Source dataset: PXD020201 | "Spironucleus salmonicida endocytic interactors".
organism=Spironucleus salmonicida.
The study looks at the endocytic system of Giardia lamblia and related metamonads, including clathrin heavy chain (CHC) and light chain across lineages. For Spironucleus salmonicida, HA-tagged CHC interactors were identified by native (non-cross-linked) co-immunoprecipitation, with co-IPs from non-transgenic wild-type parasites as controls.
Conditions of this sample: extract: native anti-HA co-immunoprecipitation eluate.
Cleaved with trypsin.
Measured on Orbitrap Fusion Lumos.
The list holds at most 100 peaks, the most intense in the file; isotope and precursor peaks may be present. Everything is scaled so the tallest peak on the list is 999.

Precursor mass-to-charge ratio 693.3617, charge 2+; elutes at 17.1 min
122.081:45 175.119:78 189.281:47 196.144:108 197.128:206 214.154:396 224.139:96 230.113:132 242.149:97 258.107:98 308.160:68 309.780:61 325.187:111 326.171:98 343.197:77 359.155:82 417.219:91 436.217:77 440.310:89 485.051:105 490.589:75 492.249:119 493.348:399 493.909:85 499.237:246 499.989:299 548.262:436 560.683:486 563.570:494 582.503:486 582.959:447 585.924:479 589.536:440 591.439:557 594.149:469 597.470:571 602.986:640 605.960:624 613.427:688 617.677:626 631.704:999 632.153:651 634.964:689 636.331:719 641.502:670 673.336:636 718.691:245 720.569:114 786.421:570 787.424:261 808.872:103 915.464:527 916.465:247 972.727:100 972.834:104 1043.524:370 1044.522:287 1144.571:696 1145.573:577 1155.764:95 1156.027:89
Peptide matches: {"QLTQEIQQNQR": "near certain"}
Modified residues: none
Chemical formula: C56H96N20O21
Matched intensity: 27%
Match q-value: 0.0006
Protein: Kinase (SS50377_18486, V6LCH9)
Residues: 647-657
Order not fixed by the main ion series: Q1-L2, N9-Q10
Assigned peaks:
  175.119 y1
  214.154 a2
  224.139 b2-H2O
  242.149 b2
  325.187 b3-H2O
  326.171 b3-NH3
  343.197 b3
  359.155 int. TQE
  417.219 y3
  673.336 y5
  786.421 y6
  787.424 y6 isotope
  915.464 y7
  916.465 y7 isotope
  1043.524 y8
  1044.522 y8 isotope
  1144.571 y9
  1145.573 y9 isotope